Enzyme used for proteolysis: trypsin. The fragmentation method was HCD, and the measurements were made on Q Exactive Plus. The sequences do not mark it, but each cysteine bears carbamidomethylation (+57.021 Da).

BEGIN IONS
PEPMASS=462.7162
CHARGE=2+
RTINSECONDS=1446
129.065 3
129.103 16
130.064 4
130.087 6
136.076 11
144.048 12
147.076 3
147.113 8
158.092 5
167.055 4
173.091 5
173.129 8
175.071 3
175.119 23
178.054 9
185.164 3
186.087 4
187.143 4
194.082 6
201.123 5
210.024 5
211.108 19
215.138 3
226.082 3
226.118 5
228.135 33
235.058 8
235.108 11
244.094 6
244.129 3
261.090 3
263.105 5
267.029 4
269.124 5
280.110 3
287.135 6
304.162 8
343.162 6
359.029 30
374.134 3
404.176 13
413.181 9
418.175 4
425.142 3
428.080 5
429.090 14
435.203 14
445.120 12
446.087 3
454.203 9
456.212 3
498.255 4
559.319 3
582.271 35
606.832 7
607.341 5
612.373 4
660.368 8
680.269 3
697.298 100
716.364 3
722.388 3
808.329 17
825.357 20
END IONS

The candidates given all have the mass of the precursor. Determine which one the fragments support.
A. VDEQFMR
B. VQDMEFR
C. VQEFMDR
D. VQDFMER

It is D, VQDFMER. Matched b and y ion counts: 3 for A, 7 for B, 5 for C and 9 for D.

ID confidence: confident, 99%
Peak identities: {"158.092": "y1-NH3", "175.119": "y1", "211.108": "b2-NH3", "228.135": "b2", "235.108": "DF-CO internal", "244.094": "QD internal", "261.090": "ME internal", "263.105": "DF internal", "287.135": "y2-NH3", "304.162": "y2", "343.162": "b3", "404.176": "y6-H2O^2", "413.181": "y6^2", "418.175": "y3-NH3", "435.203": "y3", "454.203": "parent-NH3^2", "582.271": "y4", "680.269": "y5-NH3", "697.298": "y5", "808.329": "y6-NH3", "825.357": "y6"}